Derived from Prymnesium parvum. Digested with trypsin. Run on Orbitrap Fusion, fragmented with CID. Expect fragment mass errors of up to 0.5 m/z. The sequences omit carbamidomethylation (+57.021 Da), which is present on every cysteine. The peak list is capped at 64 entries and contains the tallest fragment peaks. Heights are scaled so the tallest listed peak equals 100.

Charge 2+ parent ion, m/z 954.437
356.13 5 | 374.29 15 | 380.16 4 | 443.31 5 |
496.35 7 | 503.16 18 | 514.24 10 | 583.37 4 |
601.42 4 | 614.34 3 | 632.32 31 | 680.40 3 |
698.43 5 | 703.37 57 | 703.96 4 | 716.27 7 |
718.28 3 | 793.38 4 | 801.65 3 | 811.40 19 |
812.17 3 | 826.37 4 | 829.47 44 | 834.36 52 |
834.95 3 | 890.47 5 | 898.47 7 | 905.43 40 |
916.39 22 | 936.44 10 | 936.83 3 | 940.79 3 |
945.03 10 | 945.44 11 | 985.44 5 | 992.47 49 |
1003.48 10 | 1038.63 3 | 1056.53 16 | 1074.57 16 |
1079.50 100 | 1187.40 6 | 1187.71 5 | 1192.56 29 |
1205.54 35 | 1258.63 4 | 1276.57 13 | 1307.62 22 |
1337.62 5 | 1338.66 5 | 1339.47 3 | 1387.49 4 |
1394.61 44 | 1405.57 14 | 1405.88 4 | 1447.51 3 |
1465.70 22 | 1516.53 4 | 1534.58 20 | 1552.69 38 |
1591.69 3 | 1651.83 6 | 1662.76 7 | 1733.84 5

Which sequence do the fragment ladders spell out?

The precursor ion at m/z 954.437 carries charge 2+, so its neutral mass is 1906.859 Da.

y series, C-terminal end first, starting from the mass of water plus a proton (19.018):
y? 374.29: +355.27 = an open gap
y? 503.16: +128.87 = E
y? 632.32: +129.16 = E
y? 703.37: +71.05 = A
y? 834.36: +130.99 = M
y? 905.43: +71.07 = A
y? 992.47: +87.04 = S
y? 1079.50: +87.03 = S
y? 1192.56: +113.06 = L/I
y? 1307.62: +115.06 = D
y? 1394.61: +86.99 = S
y? 1465.70: +71.09 = A
y? 1552.69: +86.99 = S
y? 1651.83: +99.14 = V
Last y ion to MH+: 256.04 = a mass that would fit K/Q + K/Q

The b ladder begins at 1.007 (a proton) and is read from the N-terminus:
b? 443.31: +442.30 = an open gap
b? 514.24: +70.93 = A
b? 601.42: +87.18 = S
b? 716.27: +114.85 = D
b? 829.47: +113.20 = L/I
b? 916.39: +86.92 = S
b? 1003.48: +87.09 = S
b? 1074.57: +71.09 = A
b? 1205.54: +130.97 = M
b? 1276.57: +71.03 = A
b? 1405.57: +129.00 = E
b? 1534.58: +129.01 = E
b? 1591.69: +57.11 = G
b? 1662.76: +71.07 = A
b? 1733.84: +71.08 = A
The gap from the last b ion to the whole peptide (MH+, less water) is 156.02, which corresponds to R

Sequence with mass gaps: <gap 256.04>VSASDLSSAMAEEGAAR. Each L may be isoleucine.

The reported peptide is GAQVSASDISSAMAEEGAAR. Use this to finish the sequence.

256.04 = GAQ (calculated 256.117)
Peptide mass: 1906.869 Da (calculated).

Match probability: 0.99
Assigned peaks: {"374.29": "y4", "503.16": "y5 +E", "632.32": "y6 +E", "703.37": "y7 +A", "834.36": "y8 +M", "905.43": "y9 +A", "992.47": "y10 +S", "1079.50": "y11 +S", "1192.56": "y12 +I", "1307.62": "y13 +D", "1394.61": "y14 +S", "1465.70": "y15 +A", "1552.69": "y16 +S", "1651.83": "y17 +V", "826.37": "y17(2+)", "890.47": "y18(2+) +Q", "443.31": "b5", "514.24": "b6 +A", "601.42": "b7 +S", "716.27": "b8 +D", "829.47": "b9 +I", "916.39": "b10 +S", "1003.48": "b11 +S", "1074.57": "b12 +A", "1205.54": "b13 +M", "1276.57": "b14 +A", "1405.57": "b15 +E", "1534.58": "b16 +E", "1591.69": "b17 +G", "1662.76": "b18 +A", "1733.84": "b19 +A", "614.34": "y6-H2O", "496.35": "b6-H2O", "583.37": "b7-H2O", "811.40": "b9-H2O", "898.47": "b10-H2O", "985.44": "b11-H2O", "1056.53": "b12-H2O", "1187.40": "b13-H2O", "1258.63": "b14-H2O", "1387.49": "b15-H2O", "1516.53": "b16-H2O", "945.44": "precursor-H2O(2+)"}